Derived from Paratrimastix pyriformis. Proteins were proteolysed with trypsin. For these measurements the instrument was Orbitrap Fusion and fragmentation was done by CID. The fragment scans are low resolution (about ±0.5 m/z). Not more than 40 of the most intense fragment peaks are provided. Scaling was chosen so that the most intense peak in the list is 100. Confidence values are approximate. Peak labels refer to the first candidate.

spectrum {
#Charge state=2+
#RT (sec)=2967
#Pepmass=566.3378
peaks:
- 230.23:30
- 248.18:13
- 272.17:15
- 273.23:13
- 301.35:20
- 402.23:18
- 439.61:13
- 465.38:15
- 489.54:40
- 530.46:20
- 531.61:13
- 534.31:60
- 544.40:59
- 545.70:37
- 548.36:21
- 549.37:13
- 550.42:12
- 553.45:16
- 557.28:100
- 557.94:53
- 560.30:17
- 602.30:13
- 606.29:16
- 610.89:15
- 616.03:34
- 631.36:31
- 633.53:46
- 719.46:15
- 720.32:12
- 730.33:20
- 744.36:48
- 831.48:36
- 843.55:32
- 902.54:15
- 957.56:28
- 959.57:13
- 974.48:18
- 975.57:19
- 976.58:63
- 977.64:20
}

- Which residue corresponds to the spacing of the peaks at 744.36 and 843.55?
  They sit 99.19 apart, and that matches valine (V) (residue mass 99.07).

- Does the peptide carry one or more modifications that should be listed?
  Yes. Present: a TMT 6/10/11-plex tag on the N-terminus.

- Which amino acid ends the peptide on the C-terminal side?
  Arginine (R).

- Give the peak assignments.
  272.17: y2-NH3
301.35: b1
402.23: b2
530.46: b4
557.28: p-H2O++
602.30: y5
631.36: b5
730.33: y7
744.36: b6
831.48: y8
843.55: b7
957.56: b8

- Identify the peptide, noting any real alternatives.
  [+229.1629]-ATGATIVNR, probability 99%

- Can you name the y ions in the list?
  y5, y7 and y8.

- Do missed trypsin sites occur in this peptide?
  It has none.